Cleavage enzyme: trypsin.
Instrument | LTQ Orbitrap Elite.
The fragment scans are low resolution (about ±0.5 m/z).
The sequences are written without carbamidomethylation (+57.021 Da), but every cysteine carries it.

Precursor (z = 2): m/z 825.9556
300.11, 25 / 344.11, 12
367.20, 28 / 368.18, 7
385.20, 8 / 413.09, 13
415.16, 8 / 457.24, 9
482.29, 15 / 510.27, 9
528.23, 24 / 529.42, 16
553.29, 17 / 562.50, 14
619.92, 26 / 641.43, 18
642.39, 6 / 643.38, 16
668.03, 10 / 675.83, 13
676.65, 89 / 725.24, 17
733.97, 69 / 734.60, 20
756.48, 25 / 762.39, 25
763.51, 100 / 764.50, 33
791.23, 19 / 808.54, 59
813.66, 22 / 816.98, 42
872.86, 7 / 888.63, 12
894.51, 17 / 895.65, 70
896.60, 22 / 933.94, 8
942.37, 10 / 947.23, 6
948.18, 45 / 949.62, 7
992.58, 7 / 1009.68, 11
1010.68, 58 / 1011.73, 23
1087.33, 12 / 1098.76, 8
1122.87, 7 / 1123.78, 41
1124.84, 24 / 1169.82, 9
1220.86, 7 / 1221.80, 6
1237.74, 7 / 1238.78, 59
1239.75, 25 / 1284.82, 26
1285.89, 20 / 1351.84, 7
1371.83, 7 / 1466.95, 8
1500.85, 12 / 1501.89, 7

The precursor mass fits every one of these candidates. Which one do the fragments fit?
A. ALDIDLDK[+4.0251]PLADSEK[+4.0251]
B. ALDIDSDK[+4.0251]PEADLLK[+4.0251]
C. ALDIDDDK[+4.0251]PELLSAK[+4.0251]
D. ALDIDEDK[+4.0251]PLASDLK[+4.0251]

The answer is A. b and y ions with a match: 25 for A, 12 for B, 13 for C and 12 for D.

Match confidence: 99%
Annotation: 300.11 (b_3) | 367.20 (y_3) | 368.18 (y_3 isotope) | 385.20 (a_4) | 482.29 (y_4) | 510.27 (b_5-H2O) | 528.23 (b_5) | 553.29 (y_5) | 562.50 (y_10^2) | 619.92 (y_11^2) | 641.43 (b_6) | 642.39 (b_6 isotope) | 676.65 (y_12^2) | 733.97 (y_13^2) | 756.48 (b_7) | 763.51 (y_7) | 764.50 (y_7 isotope) | 816.98 (precursor-H2O^2) | 888.63 (b_8) | 895.65 (y_8) | 896.60 (y_8 isotope) | 992.58 (y_9-H2O) | 1010.68 (y_9) | 1011.73 (y_9 isotope) | 1098.76 (b_10) | 1123.78 (y_10) | 1124.84 (y_10 isotope) | 1169.82 (b_11) | 1220.86 (y_11-H2O) | 1238.78 (y_11) | 1239.75 (y_11 isotope) | 1284.82 (b_12) | 1285.89 (b_12 isotope) | 1351.84 (y_12) | 1371.83 (b_13) | 1466.95 (y_13) | 1500.85 (b_14) | 1501.89 (b_14 isotope)